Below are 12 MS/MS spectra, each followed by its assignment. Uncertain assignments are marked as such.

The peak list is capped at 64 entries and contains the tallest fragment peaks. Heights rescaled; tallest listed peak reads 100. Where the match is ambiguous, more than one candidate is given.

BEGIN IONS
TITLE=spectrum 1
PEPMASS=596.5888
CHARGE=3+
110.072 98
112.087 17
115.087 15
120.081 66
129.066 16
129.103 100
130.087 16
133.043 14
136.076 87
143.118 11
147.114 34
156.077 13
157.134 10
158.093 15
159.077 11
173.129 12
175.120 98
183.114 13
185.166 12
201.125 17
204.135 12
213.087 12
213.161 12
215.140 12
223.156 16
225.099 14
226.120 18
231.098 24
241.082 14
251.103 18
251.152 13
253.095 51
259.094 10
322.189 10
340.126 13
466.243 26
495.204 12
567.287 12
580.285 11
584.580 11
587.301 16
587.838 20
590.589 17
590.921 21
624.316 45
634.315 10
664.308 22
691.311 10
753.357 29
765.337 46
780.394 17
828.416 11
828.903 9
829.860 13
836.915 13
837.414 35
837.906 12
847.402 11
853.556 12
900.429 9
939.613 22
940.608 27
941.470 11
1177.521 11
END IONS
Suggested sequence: EESDKNYFEGTGYAR with a sodium ion in place of a proton (+21.982 Da) (unlocalised)
How sure: fairly high
Close rivals: none close
Precursor neutral mass: 1786.745 Da
Annotated peaks: y1 at 175.120, y4 at 466.243, y5 at 567.287, y6 at 624.316, y7 at 753.357, y8 at 900.429, y10 at 1177.521, y13(2+) at 765.337, y14(2+) at 829.860, b2 at 259.094, y1-NH3 at 158.093, b2-H2O at 241.082, a2 at 231.098, precursor-H2O(3+) at 590.589, precursor-NH3(3+) at 590.921, imm R-NH3 at 112.087, imm F at 120.081, imm Y at 136.076

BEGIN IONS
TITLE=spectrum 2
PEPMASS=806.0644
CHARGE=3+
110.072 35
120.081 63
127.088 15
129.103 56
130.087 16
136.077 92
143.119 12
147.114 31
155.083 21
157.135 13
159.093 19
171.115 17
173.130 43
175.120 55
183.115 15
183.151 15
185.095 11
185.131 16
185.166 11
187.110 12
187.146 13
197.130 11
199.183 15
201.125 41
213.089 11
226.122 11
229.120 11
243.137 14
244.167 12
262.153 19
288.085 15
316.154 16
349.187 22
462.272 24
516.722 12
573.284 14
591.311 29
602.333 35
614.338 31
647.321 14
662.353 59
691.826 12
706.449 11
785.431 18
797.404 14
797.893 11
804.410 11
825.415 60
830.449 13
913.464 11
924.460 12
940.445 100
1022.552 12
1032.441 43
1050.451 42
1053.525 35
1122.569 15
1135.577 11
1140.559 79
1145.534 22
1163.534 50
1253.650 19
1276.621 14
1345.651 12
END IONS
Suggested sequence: GPP[+15.9949]GPPGASGDGSLLSLDYAELSSR
How sure: very low
Close rivals: GPPGPP[+15.9949]GASGDGSLLSLDYAELSSR [very low]
Precursor neutral mass: 2415.171 Da
Annotated peaks for the first candidate: y1 at 175.120, y2 at 262.153, y3 at 349.187, y4 at 462.272, y5 at 591.311, y6 at 662.353, y7 at 825.415, y8 at 940.445, y9 at 1053.525, y10 at 1140.559, y11 at 1253.650, b2 at 155.083, b8 at 647.321, b13 at 1050.451, b14 at 1163.534, b15 at 1276.621, y10-H2O at 1122.569, y15-H2O(2+) at 804.410, b13-H2O at 1032.441, b14-H2O at 1145.534, b16-H2O at 1345.651, a2 at 127.088, int(SL-CO) at 173.130, int(SL-H2O) at 183.115, int(SL) at 201.125, int(PGA) at 226.122, int(LD) at 229.120, int(EL) at 243.137, int(SLD) at 316.154, imm Y at 136.077

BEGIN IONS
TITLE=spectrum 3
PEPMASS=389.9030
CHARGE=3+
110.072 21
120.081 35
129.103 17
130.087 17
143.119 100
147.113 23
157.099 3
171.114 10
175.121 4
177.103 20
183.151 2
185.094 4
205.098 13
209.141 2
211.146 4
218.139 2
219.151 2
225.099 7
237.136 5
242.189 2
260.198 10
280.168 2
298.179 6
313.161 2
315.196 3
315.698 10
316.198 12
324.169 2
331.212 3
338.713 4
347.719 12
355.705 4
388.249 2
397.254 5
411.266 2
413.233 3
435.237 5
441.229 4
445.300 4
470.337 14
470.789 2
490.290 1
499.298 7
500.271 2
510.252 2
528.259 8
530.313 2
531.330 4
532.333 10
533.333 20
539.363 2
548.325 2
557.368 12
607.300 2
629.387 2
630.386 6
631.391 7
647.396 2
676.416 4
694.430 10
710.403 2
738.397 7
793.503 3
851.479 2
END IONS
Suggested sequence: AVGFVHSPLLK
How sure: fairly high
Close rivals: none close
Formula: C56H90N14O13
Mass error: +5.1 ppm
Cleavages seen: 8 of 10
Precursor neutral mass: 1166.687 Da
Annotated peaks: y1 at 147.113, y2 at 260.198, y4 at 470.337, y5 at 557.368, y6 at 694.430, y6(2+) at 347.719, y7 at 793.503, y7(2+) at 397.254, y8(2+) at 470.789, y9(2+) at 499.298, b2 at 171.114, y1-H2O at 129.103, y1-NH3 at 130.087, y2-H2O at 242.189, y5-H2O at 539.363, y6-H2O at 676.416, y6-H2O(2+) at 338.713, y7-H2O(2+) at 388.249, y9-H2O(2+) at 490.290, a2 at 143.119, int(VG) at 157.099, int(GF-CO) at 177.103, int(PL-CO) at 183.151, int(SP) at 185.094, int(GF) at 205.098, int(VH-CO) at 209.141, int(PL) at 211.146, int(HS) at 225.099, int(VH) at 237.136, int(SPL-H2O) at 280.168, int(SPL) at 298.179, int(VHS) at 324.169, int(SPLL) at 411.266, int(HSPL) at 435.237, int(GFVH) at 441.229, imm H at 110.072, imm F at 120.081

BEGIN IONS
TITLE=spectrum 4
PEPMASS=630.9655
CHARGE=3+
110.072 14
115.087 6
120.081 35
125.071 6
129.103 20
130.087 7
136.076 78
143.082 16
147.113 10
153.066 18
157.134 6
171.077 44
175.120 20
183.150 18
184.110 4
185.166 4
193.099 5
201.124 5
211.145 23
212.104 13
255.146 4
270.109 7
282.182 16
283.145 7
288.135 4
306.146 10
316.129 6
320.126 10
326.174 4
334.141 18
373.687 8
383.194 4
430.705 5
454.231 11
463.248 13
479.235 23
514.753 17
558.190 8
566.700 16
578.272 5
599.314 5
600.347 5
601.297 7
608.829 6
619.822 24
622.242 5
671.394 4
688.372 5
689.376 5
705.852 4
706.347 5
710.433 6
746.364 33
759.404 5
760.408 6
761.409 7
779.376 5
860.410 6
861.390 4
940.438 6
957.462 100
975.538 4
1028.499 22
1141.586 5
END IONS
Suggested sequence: [+42.0106]-AGYFGDPLAPNPADKC[+57.0215]R
How sure: fairly high
Close rivals: none close
Formula: C83H123N23O26S
Mass error: +0.9 ppm
Cleavages seen: 12 of 16
Precursor neutral mass: 1889.875 Da
Annotated peaks: y1 at 175.120, y3 at 463.248, y4 at 578.272, y6 at 746.364, y6(2+) at 373.687, y7 at 860.410, y7(2+) at 430.705, y8 at 957.462, y8(2+) at 479.235, y9 at 1028.499, y9(2+) at 514.753, y10 at 1141.586, y11(2+) at 619.822, y13(2+) at 705.852, y14(2+) at 779.376, b2 at 171.077, b3 at 334.141, y8-NH3 at 940.438, b2-H2O at 153.066, b3-H2O at 316.129, a2 at 143.082, a3 at 306.146, int(PL-CO) at 183.150, int(PN-CO) at 184.110, int(PL) at 211.145, int(PN) at 212.104, int(GDP) at 270.109, int(PLA) at 282.182, int(FGD) at 320.126, int(DPL) at 326.174, int(GDPL) at 383.194, imm F at 120.081, imm Y at 136.076, y13(2+) M+1 at 706.347

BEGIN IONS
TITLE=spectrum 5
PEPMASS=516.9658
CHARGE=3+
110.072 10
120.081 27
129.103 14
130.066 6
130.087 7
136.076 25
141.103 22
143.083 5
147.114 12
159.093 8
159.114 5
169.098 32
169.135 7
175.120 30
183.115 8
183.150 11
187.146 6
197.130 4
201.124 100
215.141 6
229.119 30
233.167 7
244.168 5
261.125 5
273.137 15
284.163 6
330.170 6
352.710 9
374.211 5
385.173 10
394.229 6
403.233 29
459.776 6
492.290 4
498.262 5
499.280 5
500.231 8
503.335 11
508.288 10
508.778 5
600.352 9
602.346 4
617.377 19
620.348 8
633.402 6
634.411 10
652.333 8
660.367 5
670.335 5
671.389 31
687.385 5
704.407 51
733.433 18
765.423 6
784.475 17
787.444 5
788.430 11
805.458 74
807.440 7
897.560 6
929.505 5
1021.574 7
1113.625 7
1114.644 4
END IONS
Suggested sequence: APVPASELLASGVLS[-18.0106]R
How sure: very low
Close rivals: APVPASELLAS[-18.0106]GVLSR [very low]
Precursor neutral mass: 1547.876 Da
Annotated peaks for the first candidate: y1 at 175.120, y6 at 600.352, y7 at 671.389, y8 at 784.475, y9 at 897.560, y11 at 1113.625, b2 at 169.098, b7 at 652.333, b8 at 765.423, a2 at 141.103

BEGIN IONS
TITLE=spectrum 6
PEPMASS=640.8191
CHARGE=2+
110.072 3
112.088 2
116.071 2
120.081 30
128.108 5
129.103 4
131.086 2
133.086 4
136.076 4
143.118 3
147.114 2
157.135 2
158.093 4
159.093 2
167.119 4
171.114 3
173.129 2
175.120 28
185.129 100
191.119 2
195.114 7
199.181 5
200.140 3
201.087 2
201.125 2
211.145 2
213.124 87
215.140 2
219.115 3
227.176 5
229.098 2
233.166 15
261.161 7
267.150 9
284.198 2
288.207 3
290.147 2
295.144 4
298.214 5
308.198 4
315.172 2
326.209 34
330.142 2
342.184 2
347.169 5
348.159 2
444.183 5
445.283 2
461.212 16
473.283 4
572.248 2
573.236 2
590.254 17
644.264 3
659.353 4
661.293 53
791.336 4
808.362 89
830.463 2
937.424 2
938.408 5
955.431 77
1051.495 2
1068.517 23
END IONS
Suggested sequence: [+42.0106]-GLLFFAENGDR
How sure: medium
Close rivals: none close
Precursor neutral mass: 1279.624 Da
Annotated peaks: y1 at 175.120, y2 at 290.147, y3 at 347.169, y4 at 461.212, y5 at 590.254, y6 at 661.293, y7 at 808.362, y8 at 955.431, y9 at 1068.517, b2 at 213.124, b3 at 326.209, y1-NH3 at 158.093, y3-NH3 at 330.142, y4-NH3 at 444.183, y5-H2O at 572.248, y6-NH3 at 644.264, y7-NH3 at 791.336, y8-H2O at 937.424, y8-NH3 at 938.408, y9-NH3 at 1051.495, b2-H2O at 195.114, b3-H2O at 308.198, a2 at 185.129, a3 at 298.214, int(FA-CO) at 191.119, int(LL-CO) at 199.181, int(AE) at 201.087, int(FA) at 219.115, int(LL) at 227.176, int(LF-CO) at 233.166, int(LF) at 261.161, int(FF-CO) at 267.150, int(FF) at 295.144, int(FAE) at 348.159, imm R-NH3 at 112.088, imm F at 120.081

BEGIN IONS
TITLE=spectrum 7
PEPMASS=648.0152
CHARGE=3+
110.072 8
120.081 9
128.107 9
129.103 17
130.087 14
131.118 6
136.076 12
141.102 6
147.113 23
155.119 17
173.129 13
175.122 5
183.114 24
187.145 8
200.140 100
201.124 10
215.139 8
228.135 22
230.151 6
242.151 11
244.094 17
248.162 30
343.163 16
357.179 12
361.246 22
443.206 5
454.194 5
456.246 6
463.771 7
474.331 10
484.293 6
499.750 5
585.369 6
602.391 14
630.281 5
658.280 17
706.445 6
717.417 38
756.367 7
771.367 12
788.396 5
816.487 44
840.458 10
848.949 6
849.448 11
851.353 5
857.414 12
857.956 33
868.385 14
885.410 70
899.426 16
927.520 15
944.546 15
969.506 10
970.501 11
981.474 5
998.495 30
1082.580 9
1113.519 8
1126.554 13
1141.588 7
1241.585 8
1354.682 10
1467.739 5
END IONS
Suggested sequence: NLGDREAELQVDQILTK
How sure: high
Close rivals: none close
Formula: C82H140N24O30
Mass error: +3.6 ppm
Cleavages seen: 11 of 16
Precursor neutral mass: 1941.024 Da
Annotated peaks: y1 at 147.113, y2 at 248.162, y3 at 361.246, y4 at 474.331, y5 at 602.391, y6 at 717.417, y7 at 816.487, y8 at 944.546, y15(2+) at 857.956, b2 at 228.135, b7 at 756.367, b8 at 885.410, b8(2+) at 443.206, b9 at 998.495, b9(2+) at 499.750, b10 at 1126.554, y1-H2O at 129.103, y1-NH3 at 130.087, y2-H2O at 230.151, y5-NH3 at 585.369, y8-NH3 at 927.520, y8-H2O(2+) at 463.771, y15-H2O(2+) at 848.949, y15-NH3(2+) at 849.448, b8-NH3 at 868.385, b9-NH3 at 981.474, a2 at 200.140, a8 at 857.414, a9 at 970.501, int(LT-CO) at 187.145, int(LT) at 215.139, int(LQ) at 242.151, int(DQ) at 244.094, int(QVD) at 343.163, int(DQI) at 357.179, int(LQVD) at 456.246

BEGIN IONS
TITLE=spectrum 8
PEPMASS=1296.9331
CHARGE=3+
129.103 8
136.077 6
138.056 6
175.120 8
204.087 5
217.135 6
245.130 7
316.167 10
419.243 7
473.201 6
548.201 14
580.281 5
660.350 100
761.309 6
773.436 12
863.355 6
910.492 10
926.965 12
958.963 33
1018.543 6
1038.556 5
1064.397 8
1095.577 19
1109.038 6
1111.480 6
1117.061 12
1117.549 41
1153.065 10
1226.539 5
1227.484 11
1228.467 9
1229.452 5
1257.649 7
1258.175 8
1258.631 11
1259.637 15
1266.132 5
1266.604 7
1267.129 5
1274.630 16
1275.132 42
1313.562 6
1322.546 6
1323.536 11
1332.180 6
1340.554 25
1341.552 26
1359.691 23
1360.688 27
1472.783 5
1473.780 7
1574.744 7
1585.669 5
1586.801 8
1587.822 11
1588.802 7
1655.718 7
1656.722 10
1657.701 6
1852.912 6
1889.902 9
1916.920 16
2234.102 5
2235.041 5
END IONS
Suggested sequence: DNKDGSC[+57.0215]SAEYIPFAPGDYDVNITYGGAHIPGSPFR selected as M+1
How sure: medium
Close rivals: DNKDGSC[+57.0215]SAEYIPFAPGDYDVN[+0.9840]ITYGGAHIPGSPFR [very low]
Precursor neutral mass: 3887.777 Da (M+1 peak)
Annotated peaks for the first candidate: y1 at 175.120, y3 at 419.243, y6 at 660.350, y7 at 773.436, y8 at 910.492, y10 at 1038.556, y11 at 1095.577, y12 at 1258.631, y13 at 1359.691, y14 at 1472.783, y15 at 1586.801, y24(2+) at 1274.630, b4 at 473.201, b10 at 1064.397, b11 at 1227.484, b12 at 1340.554, b15 at 1655.718, y4-NH3(2+) at 245.130, b12-H2O at 1322.546, b12-NH3 at 1323.536, int(PFA) at 316.167, int(PGDYD) at 548.201, imm Y at 136.077, y12 M+1 at 1259.637, y24(2+) M+1 at 1275.132, b12 M+1 at 1341.552, y13 M+1 at 1360.688, y14 M+1 at 1473.780, b15 M+1 at 1656.722

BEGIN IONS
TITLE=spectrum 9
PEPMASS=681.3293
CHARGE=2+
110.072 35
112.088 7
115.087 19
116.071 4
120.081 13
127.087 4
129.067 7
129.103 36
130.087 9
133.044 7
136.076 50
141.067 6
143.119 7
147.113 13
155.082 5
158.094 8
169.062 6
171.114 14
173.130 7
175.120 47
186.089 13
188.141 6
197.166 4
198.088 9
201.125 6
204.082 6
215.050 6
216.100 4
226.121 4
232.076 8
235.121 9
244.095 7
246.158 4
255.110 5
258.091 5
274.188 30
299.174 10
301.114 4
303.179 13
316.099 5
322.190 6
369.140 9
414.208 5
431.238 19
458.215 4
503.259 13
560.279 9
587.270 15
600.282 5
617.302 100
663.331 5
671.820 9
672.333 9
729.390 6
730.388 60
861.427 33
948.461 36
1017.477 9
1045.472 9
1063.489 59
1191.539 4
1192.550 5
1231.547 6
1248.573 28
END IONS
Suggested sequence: LGQS[+27.9949]SMLGEQGAR
How sure: fairly high
Close rivals: none close
Formula: C54H92N18O21S
Mass error: +2.6 ppm
Cleavages seen: 12 of 12
Precursor neutral mass: 1360.644 Da
Annotated peaks: y1 at 175.120, y2 at 246.158, y3 at 303.179, y4 at 431.238, y5 at 560.279, y6 at 617.302, y7 at 730.388, y8 at 861.427, y9 at 948.461, y10 at 1063.489, y11 at 1191.539, y12 at 1248.573, b2 at 171.114, b3 at 299.174, y1-NH3 at 158.094, y4-NH3 at 414.208, y6-NH3 at 600.282, y10-H2O at 1045.472, y11-H2O(2+) at 587.270, y12-NH3 at 1231.547, a2 at 143.119, int(GA) at 129.067, int(GQ) at 186.089, int(QS[+27.9949]-CO) at 216.100, int(QS[+27.9949]) at 244.095, int(GQS[+27.9949]) at 301.114, imm R-NH3 at 112.088, y11 M+1 at 1192.550

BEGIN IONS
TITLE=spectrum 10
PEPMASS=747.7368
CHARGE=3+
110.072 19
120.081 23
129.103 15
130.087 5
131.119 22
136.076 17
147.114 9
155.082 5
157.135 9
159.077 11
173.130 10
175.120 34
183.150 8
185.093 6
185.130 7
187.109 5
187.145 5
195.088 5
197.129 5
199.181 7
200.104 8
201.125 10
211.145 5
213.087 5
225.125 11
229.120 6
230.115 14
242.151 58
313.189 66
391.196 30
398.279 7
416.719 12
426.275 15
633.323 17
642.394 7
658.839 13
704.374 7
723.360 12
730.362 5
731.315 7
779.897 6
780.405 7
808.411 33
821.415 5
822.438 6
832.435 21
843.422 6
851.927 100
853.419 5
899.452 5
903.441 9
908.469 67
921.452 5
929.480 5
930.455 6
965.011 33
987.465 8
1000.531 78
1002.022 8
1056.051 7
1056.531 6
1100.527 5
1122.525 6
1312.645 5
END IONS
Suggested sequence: IQALISGIEAQLGDVRADSER
How sure: high
Close rivals: none close
Formula: C94H161N29O34
Mass error: +5.6 ppm
Cleavages seen: 11 of 20
Precursor neutral mass: 2240.189 Da
Annotated peaks: y1 at 175.120, y3 at 391.196, y7 at 832.435, y7(2+) at 416.719, y12(2+) at 658.839, y13(2+) at 723.360, y14(2+) at 779.897, y15(2+) at 808.411, y16(2+) at 851.927, y17(2+) at 908.469, y18(2+) at 965.011, y19(2+) at 1000.531, b2 at 242.151, b3 at 313.189, b4 at 426.275, y9-NH3 at 987.465, y20-NH3(2+) at 1056.051, b2-NH3 at 225.125, a4 at 398.279, int(AL-CO) at 157.135, int(IS-CO) at 173.130, int(AL) at 185.130, int(QA) at 200.104, int(IS) at 201.125, y14(2+) M+1 at 780.405

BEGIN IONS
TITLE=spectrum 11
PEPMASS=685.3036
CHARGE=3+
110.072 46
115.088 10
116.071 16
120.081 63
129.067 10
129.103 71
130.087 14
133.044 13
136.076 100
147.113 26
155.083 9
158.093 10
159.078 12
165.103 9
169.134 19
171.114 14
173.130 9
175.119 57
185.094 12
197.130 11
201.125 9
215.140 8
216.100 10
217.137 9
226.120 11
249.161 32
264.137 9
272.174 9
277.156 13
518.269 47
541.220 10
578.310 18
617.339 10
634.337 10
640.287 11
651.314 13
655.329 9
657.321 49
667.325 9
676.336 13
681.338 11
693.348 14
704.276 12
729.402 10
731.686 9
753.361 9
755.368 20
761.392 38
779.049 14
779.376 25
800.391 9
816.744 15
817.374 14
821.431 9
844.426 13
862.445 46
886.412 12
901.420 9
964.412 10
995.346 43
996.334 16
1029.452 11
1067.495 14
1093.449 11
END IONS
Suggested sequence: SPNYC[+57.0215]EEDPVTGSVGTQGR selected as M+1
How sure: fairly high
Close rivals: none close
Formula: C83H129N25O34S
Cleavages seen: 7 of 18
Precursor neutral mass: 2052.889 Da (M+1 peak)
Annotated peaks: y1 at 175.119, y5 at 518.269, y6 at 617.339, y8 at 761.392, y9 at 862.445, b2 at 185.094, b8 at 995.346, y1-NH3 at 158.093, y9-H2O at 844.426, imm C(cam) at 133.044, imm Y at 136.076

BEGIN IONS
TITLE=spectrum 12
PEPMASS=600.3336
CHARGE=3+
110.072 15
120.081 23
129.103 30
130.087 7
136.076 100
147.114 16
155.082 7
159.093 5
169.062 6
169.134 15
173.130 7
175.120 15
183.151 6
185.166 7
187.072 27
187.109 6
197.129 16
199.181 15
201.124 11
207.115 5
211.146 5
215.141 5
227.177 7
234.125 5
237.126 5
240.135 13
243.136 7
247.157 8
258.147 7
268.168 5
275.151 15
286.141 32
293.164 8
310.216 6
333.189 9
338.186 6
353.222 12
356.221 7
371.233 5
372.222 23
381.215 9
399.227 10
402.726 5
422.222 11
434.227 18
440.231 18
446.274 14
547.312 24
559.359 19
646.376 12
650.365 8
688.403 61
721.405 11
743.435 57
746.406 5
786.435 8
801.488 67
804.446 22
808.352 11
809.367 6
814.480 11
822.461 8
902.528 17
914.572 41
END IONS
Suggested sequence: [+42.0106]-IHFPLATYAPVISAEK
How sure: fairly high
Close rivals: none close
Formula: C86H131N19O23
Mass error: +6.9 ppm
Cleavages seen: 11 of 15
Precursor neutral mass: 1797.979 Da
Annotated peaks: y1 at 147.114, y4 at 434.227, y5 at 547.312, y6 at 646.376, y7 at 743.435, y7(2+) at 372.222, y8 at 814.480, b2 at 293.164, b3 at 440.231, b5 at 650.365, b6 at 721.405, b7 at 822.461, y1-H2O at 129.103, y1-NH3 at 130.087, y2-H2O at 258.147, y8-NH3(2+) at 399.227, b2-H2O at 275.151, b3-H2O at 422.222, b7-H2O at 804.446, b7-H2O(2+) at 402.726, int(PV-CO) at 169.134, int(IS-CO) at 173.130, int(PL-CO) at 183.151, int(PV) at 197.129, int(IS) at 201.124, int(PL) at 211.146, int(APV) at 268.168, int(PVI) at 310.216, int(VISA) at 371.233, imm H at 110.072, imm F at 120.081, imm Y at 136.076

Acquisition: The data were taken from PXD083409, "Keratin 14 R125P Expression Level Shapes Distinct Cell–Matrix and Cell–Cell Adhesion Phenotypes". Organism: Homo sapiens. Proteolytic enzyme: trypsin. Source instrument: Q Exactive HF.